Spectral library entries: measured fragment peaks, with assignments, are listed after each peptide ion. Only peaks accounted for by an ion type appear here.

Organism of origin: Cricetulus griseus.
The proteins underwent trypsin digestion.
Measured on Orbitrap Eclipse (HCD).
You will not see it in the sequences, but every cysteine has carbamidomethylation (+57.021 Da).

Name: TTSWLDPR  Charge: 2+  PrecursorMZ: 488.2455
159.091 72 imm W
175.106 81 a2+
175.120 125 y1+
185.092 71 b2-H2O+
203.102 117 b2+
272.171 999 y2+
500.280 53 y4+
686.358 77 y5+
773.392 196 y6+
Reliability: strong